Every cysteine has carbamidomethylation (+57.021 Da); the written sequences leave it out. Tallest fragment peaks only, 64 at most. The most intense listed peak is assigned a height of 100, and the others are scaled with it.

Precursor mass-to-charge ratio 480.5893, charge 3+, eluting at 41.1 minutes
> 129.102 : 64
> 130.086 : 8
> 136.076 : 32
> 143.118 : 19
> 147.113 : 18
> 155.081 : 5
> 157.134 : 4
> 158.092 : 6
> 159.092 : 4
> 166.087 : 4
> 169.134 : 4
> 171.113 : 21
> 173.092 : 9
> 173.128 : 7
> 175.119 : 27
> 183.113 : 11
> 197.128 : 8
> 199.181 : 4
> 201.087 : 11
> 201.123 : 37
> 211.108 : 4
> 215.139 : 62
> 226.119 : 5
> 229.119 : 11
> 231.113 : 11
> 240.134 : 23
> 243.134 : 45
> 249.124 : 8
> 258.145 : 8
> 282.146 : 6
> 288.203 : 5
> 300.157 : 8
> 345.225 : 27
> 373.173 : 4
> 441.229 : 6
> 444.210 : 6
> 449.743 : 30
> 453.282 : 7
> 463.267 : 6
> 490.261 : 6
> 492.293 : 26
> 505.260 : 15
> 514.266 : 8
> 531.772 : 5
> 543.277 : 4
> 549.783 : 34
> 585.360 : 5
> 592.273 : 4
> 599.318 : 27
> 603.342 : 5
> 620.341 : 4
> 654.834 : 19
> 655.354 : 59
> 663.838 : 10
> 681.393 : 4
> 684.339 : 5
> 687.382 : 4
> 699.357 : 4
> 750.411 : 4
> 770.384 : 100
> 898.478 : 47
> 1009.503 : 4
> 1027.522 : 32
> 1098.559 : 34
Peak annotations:
m/z 175.12: y1 +R
m/z 288.20: y2 +L
m/z 345.23: y3 +G
m/z 492.29: y4 +F
m/z 655.35: y5 +Y
m/z 770.38: y6 +D
m/z 898.48: y7 +K
m/z 449.74: y7^2+
m/z 1027.52: y8 +E
m/z 514.27: y8^2+
m/z 1098.56: y9 +A
m/z 549.78: y9^2+
m/z 599.32: y10^2+ +V
m/z 663.84: y11^2+ +E
m/z 243.13: b2 +IE
m/z 158.09: y1-NH3
m/z 441.23: y7-NH3^2+
m/z 1009.50: y8-H2O
m/z 505.26: y8-H2O^2+
m/z 654.83: y11-H2O^2+
m/z 215.14: a2
m/z 143.12: int(VA-CO)
m/z 171.11: int(VA)
m/z 173.09: int(AE-CO)
m/z 201.09: int(AE)
m/z 201.12: int(EV-CO)
m/z 211.11: int(EV-H2O)
m/z 229.12: int(EV)
m/z 240.13: int(EK-H2O)
m/z 258.15: int(EK)
m/z 282.15: int(EVA-H2O)
m/z 300.16: int(EVA)
m/z 373.17: int(EKD)
m/z 444.21: int(AEKD)
m/z 136.08: immonium Y
Likeliest peptide: IEVAEKDYFGLR
Confidence in the match: 0.99
Calculated mass: 1438.7456 Da; Mass error: +0.3 ppm; Explained intensity: 78%

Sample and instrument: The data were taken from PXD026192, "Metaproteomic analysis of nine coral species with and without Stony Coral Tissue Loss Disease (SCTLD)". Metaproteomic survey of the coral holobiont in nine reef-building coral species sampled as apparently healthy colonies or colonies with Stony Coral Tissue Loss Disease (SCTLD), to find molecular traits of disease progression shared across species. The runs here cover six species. Peptides were generated by digestion with trypsin. Recorded on Orbitrap Fusion Lumos.